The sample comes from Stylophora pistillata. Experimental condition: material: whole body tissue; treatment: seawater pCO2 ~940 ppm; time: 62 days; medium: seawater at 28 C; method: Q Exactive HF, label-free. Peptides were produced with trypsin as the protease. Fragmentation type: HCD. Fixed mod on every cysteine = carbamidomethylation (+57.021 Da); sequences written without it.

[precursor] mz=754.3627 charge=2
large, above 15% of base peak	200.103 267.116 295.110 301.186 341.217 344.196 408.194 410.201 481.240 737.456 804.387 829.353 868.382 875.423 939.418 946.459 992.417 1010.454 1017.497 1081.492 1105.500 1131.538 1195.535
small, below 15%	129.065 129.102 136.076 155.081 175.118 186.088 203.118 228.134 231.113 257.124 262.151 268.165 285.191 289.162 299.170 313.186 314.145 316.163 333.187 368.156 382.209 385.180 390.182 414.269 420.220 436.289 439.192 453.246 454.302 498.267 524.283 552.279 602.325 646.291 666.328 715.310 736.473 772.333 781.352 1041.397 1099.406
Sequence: GAALNAAASDM[+15.9949]VSASR
Reliability: confident
Mods: oxidation on M11; Chemical formula: C59H102N20O24S; Calculated mass: 1506.7097 Da; Share of listed intensity explained: 45%; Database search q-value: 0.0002; Species: Stylophora pistillata; Measured neutral mass: 1506.711 Da
Assigned peaks:
y(10): 1010.454
y(9): 939.418
b(3): 200.103
y(8): 868.382
y(12): 1195.535
y(11): 1081.492
y(10)-CH4SO: 946.459
y(9)-CH4SO: 875.423
y(12)-CH4SO: 1131.538
y(8)-CH4SO: 804.387
y(11)-CH4SO: 1017.497
b(5)-NH3: 410.201
b(6)-NH3: 481.240
y(4): 420.220
a(4): 285.191
y(7): 781.352
b(7)-NH3: 552.279
y(1): 175.118
y(6): 666.328
internal ALN: 299.170
b(6): 498.267
b(4): 313.186
y(3)-NH3: 316.163
b(2): 129.065
y(3): 333.187
y(6)-CH4SO: 602.325
internal NAA: 257.124
y(2): 262.151